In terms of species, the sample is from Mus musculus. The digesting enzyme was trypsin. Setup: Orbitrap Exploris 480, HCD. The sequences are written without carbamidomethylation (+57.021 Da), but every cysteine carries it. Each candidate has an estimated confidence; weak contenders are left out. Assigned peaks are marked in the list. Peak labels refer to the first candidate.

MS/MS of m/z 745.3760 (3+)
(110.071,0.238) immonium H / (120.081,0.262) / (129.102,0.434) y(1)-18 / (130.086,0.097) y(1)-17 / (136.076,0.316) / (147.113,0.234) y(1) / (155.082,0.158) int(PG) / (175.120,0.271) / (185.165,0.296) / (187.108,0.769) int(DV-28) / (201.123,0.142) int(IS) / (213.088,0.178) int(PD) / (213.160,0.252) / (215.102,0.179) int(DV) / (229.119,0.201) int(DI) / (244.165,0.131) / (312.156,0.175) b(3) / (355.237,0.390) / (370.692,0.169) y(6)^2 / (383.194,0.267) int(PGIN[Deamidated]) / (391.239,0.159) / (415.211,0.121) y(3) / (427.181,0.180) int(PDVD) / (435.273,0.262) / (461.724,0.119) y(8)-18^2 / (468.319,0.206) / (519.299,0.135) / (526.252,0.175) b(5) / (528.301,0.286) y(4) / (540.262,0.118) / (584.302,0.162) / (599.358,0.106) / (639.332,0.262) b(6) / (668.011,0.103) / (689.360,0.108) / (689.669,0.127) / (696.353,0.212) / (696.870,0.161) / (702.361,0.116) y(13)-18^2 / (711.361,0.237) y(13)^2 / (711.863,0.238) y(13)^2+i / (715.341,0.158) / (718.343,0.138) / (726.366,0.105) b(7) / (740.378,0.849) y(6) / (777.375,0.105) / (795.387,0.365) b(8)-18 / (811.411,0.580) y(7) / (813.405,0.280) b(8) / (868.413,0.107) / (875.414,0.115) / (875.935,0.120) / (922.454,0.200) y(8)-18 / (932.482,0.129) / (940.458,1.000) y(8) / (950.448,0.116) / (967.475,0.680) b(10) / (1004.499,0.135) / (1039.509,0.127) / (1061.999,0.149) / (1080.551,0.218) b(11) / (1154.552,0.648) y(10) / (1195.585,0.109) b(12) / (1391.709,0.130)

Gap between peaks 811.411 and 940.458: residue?
A gap of 129.047 fits glutamate (E), residue mass 129.043.

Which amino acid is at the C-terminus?
Lysine, i.e. K.

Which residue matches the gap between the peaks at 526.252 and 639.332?
gap=113.080; residue=leucine or isoleucine (L/I); residue mass=113.084

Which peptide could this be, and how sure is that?
VPDVDISSPGIN[Deamidated]VEAPDIHMK, highly likely

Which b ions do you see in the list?
b3, b5, b6, b7, b8, b10, b11 and b12.